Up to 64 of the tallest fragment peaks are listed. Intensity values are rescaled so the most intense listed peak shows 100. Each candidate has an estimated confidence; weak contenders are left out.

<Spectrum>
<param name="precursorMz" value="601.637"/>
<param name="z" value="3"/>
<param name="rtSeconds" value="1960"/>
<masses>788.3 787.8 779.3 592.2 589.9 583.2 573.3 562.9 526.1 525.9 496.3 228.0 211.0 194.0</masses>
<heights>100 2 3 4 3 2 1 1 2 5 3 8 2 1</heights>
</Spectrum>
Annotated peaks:
| m/z | ion |
|---|---|
| 211.0 | b2-NH3 |
| 228.0 | b2 |
| 496.3 | y9-H2O++ |
| 526.1 | y14+++ |
| 788.3 | y14++ |
Assignment: VQPILNEHTFCVGMSK [60%]; something else [40%]
Precursor neutral mass: 1801.889 Da

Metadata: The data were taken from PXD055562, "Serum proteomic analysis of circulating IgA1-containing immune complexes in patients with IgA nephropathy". The material is from Homo sapiens. Enzyme: trypsin. Instrument used: LTQ Orbitrap Velos. Fragmentation used: CID. Fragment m/z values are accurate only to about 0.5.